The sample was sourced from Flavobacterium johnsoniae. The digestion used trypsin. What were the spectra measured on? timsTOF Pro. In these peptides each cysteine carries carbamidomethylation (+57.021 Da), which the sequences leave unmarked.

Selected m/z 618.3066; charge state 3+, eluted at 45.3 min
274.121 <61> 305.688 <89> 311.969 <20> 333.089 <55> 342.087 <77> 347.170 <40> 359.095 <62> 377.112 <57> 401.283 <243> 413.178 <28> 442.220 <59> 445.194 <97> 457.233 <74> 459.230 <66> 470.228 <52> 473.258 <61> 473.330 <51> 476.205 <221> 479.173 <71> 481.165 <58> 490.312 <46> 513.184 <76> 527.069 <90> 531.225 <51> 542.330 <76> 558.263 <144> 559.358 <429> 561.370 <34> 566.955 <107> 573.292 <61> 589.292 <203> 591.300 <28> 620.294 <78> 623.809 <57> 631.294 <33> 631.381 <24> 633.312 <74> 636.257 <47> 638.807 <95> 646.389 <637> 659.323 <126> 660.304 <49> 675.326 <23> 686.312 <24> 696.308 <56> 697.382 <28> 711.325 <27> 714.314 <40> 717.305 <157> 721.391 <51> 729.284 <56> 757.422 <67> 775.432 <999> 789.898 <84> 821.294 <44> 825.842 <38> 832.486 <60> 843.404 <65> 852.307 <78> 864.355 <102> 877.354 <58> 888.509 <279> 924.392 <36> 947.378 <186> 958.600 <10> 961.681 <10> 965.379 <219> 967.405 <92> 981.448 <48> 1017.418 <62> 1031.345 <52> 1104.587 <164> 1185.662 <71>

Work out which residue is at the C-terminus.
The residue is arginine (R).

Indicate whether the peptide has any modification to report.
Nope.

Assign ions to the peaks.
401.283 y3; 559.358 y5; 646.389 y6; 775.432 y7; 888.509 y8; 1104.587 y10; 347.170 b3; 476.205 b4; 589.292 b5; 864.355 b7; 542.330 y5-NH3; 757.422 y7-H2O; 623.809 y11-H2O^2; 947.378 b8-H2O; 274.121 IC internal; 377.112 CDT internal; 531.225 QEIC internal

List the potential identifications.
FAQEICDTIESSALLR (0.99)

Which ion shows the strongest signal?
Identity of m/z 775.432: y7 - the last 7 residues (ESSALLR), charge 1+.

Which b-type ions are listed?
b3, b4, b5 and b7.

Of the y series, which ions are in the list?
y3, y5, y6, y7, y8 and y10.